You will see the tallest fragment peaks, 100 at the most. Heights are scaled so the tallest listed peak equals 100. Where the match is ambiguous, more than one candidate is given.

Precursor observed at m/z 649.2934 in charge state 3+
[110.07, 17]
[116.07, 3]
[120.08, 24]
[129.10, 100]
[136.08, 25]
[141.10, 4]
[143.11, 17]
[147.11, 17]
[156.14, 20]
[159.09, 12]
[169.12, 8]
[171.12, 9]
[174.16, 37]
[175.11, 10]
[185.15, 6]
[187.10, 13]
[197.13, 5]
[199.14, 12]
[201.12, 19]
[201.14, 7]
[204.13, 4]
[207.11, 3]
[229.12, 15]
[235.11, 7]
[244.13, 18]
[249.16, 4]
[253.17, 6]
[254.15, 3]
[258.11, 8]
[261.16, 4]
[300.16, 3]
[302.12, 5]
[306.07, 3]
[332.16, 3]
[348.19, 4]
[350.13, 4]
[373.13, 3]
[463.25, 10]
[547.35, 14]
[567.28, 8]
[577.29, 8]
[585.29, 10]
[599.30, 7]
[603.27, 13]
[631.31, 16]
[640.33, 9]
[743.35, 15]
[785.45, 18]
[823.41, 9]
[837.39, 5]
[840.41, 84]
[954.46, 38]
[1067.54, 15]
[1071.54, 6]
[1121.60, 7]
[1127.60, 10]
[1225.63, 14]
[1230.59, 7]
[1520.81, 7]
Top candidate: IDDDGEAYLNPGSWHTR
Est. probability: 99%
Mods: none; Calculated mass: 1944.8602 Da; Explained intensity: 32%; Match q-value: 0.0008; Measured neutral mass: 1944.858 Da; Order not shown by the fragments: I1-D2, D3-A7, G12-S13, H15-R17
Matched peaks: {"imm H": 110.07, "imm Y": 136.08, "imm W": 159.09, "y3^2": 207.11, "b2": 229.12, "int. GEA": 258.11, "y4^2": 300.16, "int. AYL": 348.19, "int. DGEA": 373.13, "y4": 599.30, "y6": 743.35, "y7": 840.41, "y8": 954.46, "y9": 1067.54, "y10": 1230.59}

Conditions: For digestion, trypsin was used.